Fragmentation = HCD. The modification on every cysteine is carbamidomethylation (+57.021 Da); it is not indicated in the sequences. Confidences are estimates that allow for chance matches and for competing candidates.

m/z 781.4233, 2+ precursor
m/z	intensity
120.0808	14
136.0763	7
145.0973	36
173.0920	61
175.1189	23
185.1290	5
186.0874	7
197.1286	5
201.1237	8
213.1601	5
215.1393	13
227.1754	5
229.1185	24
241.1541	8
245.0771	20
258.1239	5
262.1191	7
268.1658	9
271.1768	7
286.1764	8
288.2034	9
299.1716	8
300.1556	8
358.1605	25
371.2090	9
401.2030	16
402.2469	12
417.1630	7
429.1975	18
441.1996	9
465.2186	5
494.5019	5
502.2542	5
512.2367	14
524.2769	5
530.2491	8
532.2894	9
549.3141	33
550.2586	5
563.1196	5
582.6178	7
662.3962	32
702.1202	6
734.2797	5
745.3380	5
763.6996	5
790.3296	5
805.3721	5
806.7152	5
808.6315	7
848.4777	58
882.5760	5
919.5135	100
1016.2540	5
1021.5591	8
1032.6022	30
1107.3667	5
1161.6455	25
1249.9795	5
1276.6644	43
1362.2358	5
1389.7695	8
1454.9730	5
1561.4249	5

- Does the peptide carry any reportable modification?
  No, none.

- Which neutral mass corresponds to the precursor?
  Using (m/z − 1.00728) × 2, the mass is 1560.832 Da.

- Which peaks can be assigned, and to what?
  - 120.08: imm. F
- 145.10: a2
- 173.09: b2
- 175.12: y1
- 185.13: int(AL)
- 201.12: int(LD-CO)
- 229.12: int(LD)
- 245.08: int(DE)
- 258.12: int(AW)
- 262.12: int(FN)
- 268.17: b3-H2O
- 271.18: y2-NH3
- 286.18: b3
- 288.20: y2
- 300.16: int(ALD)
- 358.16: int(LDE)
- 371.21: int(IAW)
- 401.20: b4
- 402.25: y3
- 429.20: int(ALDE)
- 502.25: a5
- 512.24: b5-H2O
- 530.25: b5
- 532.29: y4-NH3
- 549.31: y4
- 662.40: y5
- 848.48: y6
- 919.51: y7
- 1032.60: y8
- 1161.65: y9
- 1276.66: y10

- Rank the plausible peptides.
  TALDEIAWLFNLR (0.99)

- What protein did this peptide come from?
  Xaa-Pro aminopeptidase 1 (XPNPEP1, Q9NQW7), residues 200 to 212.

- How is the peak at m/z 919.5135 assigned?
  m/z: 919.5135 | Ion: y7 | Description: the last 7 residues (AWLFNLR), charge 1+

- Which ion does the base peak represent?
  That's y7 at m/z 919.5135, in other words the last 7 residues (AWLFNLR), charge 1+.

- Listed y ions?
  y1, y2, y3, y4, y5, y6, y7, y8, y9 and y10.